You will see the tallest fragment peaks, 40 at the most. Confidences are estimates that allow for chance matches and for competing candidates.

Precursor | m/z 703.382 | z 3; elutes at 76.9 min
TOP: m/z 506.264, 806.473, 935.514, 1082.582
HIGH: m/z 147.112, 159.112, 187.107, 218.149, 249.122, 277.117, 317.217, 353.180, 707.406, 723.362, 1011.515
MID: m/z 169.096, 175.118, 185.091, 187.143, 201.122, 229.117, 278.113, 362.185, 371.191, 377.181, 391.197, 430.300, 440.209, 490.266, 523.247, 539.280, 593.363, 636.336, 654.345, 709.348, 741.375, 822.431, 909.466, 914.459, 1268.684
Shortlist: {"VSPSPASTLSVFEVNYLVAK": 0.99}
PTMs: none; Molecular formula: C97H154N22O30; Cleavages seen: 13 of 19; Precursor neutral mass: 2107.124 Da; Residues whose order the peaks leave open: V1-S2, P3-S4, P5-A6, S7-L9, S10-V11
What each peak is: [(147.11, "y1"), (159.11, "y3++"), (169.10, "b2-H2O"), (185.09, "int SP"), (187.11, "b2"), (201.12, "y2-NH3"), (218.15, "y2"), (229.12, "int EV"), (249.12, "int FE-CO"), (277.12, "int FE"), (278.11, "int NY"), (317.22, "y3"), (353.18, "b4-H2O"), (371.19, "b4"), (377.18, "int VNY"), (391.20, "int NYL"), (430.30, "y4"), (440.21, "int PSPAS"), (490.27, "int VNYL"), (539.28, "b6"), (593.36, "y5"), (707.41, "y6"), (709.35, "b8-H2O"), (806.47, "y7"), (822.43, "b9-H2O"), (909.47, "b10-H2O"), (935.51, "y8"), (1082.58, "y9"), (1268.68, "y11")]

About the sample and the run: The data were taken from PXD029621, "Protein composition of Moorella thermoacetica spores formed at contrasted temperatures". Sample source (organism): Moorella thermoacetica ATCC 39073. Sample conditions: strain: ATCC 39073; material: spores; treatment: sporulation at 55 °C; medium: meat liver agar; extract: total spore protein extract. The sample was digested using trypsin. Fragmentation: HCD; instrument: Exactive Plus.